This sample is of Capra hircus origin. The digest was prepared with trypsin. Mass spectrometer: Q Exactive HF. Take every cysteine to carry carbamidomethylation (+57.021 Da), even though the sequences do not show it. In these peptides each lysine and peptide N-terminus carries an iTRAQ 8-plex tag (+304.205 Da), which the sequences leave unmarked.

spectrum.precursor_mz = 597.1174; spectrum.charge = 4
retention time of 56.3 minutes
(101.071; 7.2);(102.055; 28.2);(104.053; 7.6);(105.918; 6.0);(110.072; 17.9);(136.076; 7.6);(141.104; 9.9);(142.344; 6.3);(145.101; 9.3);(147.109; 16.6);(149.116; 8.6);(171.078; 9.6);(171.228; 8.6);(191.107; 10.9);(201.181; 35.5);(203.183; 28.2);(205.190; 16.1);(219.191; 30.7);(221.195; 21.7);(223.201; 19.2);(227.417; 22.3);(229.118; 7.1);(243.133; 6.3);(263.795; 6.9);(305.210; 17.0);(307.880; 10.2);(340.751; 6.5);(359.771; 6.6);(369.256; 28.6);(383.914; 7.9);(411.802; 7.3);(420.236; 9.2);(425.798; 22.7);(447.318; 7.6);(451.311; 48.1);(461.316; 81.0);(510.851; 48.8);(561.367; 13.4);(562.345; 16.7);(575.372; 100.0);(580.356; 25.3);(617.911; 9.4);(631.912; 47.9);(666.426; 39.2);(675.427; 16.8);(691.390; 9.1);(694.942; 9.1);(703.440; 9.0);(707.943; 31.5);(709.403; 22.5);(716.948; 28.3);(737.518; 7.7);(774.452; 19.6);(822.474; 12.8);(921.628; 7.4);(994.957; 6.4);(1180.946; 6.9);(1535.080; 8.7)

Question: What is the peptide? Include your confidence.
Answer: {"KLAVELSTLIEEK": "90%"}

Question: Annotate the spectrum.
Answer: y1 +K 451.311, y2 +E 580.356, y3 +E 709.403, y4 +I 822.474, b1^2 +K 369.256, b2^2 +L 425.798, b3 +A 921.628, b3^2 461.316, b4^2 +V 510.851, b5^2 +E 575.372, b6^2 +L 631.912, b7^2 +S 675.427, y2-18 562.345, y3-18 691.390, b7-18^2 666.426, b8-18^2 716.948, int(VE) 229.118, int(EL) 243.133, immonium E 102.055, whole tag 305.210

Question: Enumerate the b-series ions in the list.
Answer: b1, b2, b3, b4, b5, b6 and b7.

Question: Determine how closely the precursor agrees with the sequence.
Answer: The theoretical m/z is 597.1237, which gives an error of -10.6 ppm.